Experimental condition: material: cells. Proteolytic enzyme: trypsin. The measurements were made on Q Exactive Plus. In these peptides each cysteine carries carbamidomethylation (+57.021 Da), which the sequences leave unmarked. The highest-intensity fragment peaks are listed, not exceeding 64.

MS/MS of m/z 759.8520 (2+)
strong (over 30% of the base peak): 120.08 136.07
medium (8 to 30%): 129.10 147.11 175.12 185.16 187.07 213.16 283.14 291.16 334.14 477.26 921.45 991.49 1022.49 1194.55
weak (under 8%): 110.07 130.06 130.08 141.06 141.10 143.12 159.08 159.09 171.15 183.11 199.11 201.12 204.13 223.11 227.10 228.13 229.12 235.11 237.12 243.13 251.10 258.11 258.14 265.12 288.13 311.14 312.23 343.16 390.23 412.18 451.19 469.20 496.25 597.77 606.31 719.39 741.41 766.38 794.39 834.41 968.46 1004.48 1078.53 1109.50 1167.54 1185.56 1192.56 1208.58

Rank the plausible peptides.
- ADFYTSDLESVSGK, probability 99%

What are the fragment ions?
147.11 y1
204.13 y2
291.16 y3
390.23 y4
477.26 y5
606.31 y6
719.39 y7
834.41 y8
921.45 y9
1022.49 y10
1185.56 y11
187.07 b2
334.14 b3
129.10 y1-18
130.08 y1-17
1004.48 y10-18
1167.54 y11-18
159.08 a2
201.12 int DL-28
229.12 int DL
237.12 int YT-28
243.13 int LE
265.12 int YT
283.14 int FY-28
311.14 int FY
412.18 int FYT
120.08 F immonium
136.07 Y immonium

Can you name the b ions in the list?
b2 and b3.

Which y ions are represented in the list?
y1, y2, y3, y4, y5, y6, y7, y8, y9, y10 and y11.